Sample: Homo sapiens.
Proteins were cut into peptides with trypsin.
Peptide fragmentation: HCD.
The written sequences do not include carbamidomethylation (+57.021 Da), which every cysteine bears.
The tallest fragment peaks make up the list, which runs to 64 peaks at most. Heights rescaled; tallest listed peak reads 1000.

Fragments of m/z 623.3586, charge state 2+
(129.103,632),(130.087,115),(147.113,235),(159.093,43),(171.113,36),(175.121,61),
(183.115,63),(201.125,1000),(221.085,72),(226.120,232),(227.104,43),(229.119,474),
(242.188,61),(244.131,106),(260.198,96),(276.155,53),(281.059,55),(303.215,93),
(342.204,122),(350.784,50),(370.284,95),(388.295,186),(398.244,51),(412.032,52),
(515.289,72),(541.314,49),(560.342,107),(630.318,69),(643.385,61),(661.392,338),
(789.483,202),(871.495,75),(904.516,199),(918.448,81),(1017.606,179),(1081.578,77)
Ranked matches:
#1 DILDKTGDKLK (confidence 0.99)
Molecular formula: C54H96N14O19
Mass error: +4.0 ppm
Matched intensity: 76%
Protein: 2'-5'-oligoadenylate synthase 2 (OAS2, P29728)
Organism: Homo sapiens
Observed mass: 1244.703 Da
Order not fixed by the main ion series: D1-I2, G7-D8
Annotated peaks:
201.125 → a2
129.103 → y1-18
229.119 → b2
661.392 → y6
147.113 → y1
789.483 → y7
904.516 → y8
388.295 → y3
1017.606 → y9
342.204 → b3
130.087 → y1-17
560.342 → y5
244.131 → internal DK
260.198 → y2
370.284 → y3-18
242.188 → y2-18
643.385 → y6-18